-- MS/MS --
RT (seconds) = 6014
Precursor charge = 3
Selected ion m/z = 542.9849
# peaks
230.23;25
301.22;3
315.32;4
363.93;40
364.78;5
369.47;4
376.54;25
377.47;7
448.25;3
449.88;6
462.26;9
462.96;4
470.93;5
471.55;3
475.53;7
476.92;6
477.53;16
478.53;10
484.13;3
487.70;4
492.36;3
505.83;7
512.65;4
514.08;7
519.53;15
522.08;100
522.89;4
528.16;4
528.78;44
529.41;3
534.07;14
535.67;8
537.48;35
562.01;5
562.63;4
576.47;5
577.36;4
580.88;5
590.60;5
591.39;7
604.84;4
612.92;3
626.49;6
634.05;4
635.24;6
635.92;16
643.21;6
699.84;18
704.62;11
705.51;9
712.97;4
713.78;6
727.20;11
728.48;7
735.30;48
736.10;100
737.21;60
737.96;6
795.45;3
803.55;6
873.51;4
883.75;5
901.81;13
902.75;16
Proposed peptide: (tmt)-LQSLTENLTK(tmt) with a sodium ion in place of a proton (+21.982 Da); the site is not settled (40%); else another sequence or form (60%)
Peak labels: y1 = 376.54; y1 13C = 377.47; b6++ = 462.26; b2 = 471.55; y2 = 477.53; b7++ = 519.53; y7++ = 535.67; y3 = 590.60; y9++ = 643.21; y4 = 704.62

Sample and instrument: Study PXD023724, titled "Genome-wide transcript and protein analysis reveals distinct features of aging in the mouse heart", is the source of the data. Organism: Mus musculus. Recorded for this sample: strain: Diversity Outbred; material: heart; mixed in run: 10 mice of ages 6, 12 and 18 months, both sexes. Digestion was done with trypsin. Mass spectrometer Orbitrap Fusion, fragmentation CID. Expect fragment mass errors of up to 0.5 m/z.